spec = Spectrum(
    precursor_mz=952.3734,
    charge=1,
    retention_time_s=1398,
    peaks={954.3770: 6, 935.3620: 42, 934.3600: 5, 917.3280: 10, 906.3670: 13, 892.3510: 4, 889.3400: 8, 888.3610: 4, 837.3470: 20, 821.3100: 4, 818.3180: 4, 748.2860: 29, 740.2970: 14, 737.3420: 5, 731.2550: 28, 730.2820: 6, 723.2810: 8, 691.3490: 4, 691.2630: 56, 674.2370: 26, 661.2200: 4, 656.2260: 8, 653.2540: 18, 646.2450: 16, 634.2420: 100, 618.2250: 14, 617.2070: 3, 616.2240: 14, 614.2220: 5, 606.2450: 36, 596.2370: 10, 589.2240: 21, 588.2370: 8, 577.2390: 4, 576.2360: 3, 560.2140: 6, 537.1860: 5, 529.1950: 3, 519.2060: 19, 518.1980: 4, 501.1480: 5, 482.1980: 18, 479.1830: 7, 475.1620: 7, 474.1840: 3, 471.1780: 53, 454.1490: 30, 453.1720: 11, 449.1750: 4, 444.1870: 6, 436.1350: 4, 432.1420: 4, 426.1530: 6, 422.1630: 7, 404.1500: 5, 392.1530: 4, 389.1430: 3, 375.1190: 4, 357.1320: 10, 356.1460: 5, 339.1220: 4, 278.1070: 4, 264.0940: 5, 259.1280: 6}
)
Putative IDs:
  DPSGNYGGW: secure
Modifications: none
Chemical formula: C42H53N11O15
Monoisotopic mass: 951.3723 Da
Share of listed intensity explained: 69%
Backbone bonds with an ion: 8 of 8
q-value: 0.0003
Protein match: Proteasome subunit alpha type-4 (PSMA4, P25789)
Neutral mass: 951.366 Da
Order not fixed by the main ion series: none
Assigned peaks:
- internal NY, 278.11
- b(4)-H2O, 339.12
- b(4), 357.13
- internal GNYG, 392.15
- internal SGNY, 422.16
- b(5)-H2O, 453.17
- b(5)-NH3, 454.15
- b(5), 471.18
- y(4), 482.20
- internal PSGNYG, 576.24
- y(5), 596.24
- a(6), 606.25
- b(6)-H2O, 616.22
- b(6)-NH3, 617.21
- b(6), 634.24
- y(6), 653.25
- b(7)-NH3, 674.24
- b(7), 691.26
- y(7)-NH3, 723.28
- b(8)-H2O, 730.28
- b(8)-NH3, 731.26
- y(7), 740.30
- b(8), 748.29
- y(8), 837.35
- precursor-H2O, 934.36
- precursor-NH3, 935.36

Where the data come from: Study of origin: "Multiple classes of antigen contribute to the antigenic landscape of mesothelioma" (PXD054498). The sample originates from Homo sapiens. Conditions of this sample: material: pleural effusion cells; clinical group: epithelioid malignant pleural mesothelioma; extract: HLA class I peptides (W6/32 immunoprecipitation). Protease treatment was omitted before the peptides were measured. For these measurements the instrument was Bruker Daltonics timsTOF series.